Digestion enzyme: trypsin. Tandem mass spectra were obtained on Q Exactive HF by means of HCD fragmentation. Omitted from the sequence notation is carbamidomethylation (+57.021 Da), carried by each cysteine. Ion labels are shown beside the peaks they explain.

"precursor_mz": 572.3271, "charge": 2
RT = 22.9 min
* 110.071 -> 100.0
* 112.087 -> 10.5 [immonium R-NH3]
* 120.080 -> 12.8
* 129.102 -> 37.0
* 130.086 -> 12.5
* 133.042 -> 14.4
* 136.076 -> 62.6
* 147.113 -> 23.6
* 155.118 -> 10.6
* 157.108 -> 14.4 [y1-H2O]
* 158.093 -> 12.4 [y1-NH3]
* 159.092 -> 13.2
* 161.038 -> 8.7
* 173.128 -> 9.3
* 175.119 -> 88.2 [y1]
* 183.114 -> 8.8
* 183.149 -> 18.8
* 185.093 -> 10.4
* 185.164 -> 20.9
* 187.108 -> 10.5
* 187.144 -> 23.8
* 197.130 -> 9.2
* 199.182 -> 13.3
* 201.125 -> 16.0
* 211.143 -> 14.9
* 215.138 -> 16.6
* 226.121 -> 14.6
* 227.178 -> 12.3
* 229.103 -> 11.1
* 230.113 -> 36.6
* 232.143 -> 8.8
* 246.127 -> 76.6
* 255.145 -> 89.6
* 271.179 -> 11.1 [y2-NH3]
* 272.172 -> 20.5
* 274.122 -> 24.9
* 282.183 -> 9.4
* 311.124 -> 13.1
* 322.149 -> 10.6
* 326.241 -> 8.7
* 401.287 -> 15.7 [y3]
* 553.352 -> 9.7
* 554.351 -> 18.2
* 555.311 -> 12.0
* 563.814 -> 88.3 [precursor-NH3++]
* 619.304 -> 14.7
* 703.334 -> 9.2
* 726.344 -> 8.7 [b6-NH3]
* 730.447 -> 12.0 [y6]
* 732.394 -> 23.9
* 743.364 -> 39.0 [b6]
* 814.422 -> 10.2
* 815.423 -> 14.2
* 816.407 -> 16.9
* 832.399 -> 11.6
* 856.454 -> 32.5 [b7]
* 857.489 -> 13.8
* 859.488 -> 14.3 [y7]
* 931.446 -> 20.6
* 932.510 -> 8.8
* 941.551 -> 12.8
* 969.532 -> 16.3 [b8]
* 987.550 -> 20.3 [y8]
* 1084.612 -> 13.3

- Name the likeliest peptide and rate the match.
  RQESLELIR, probability 99%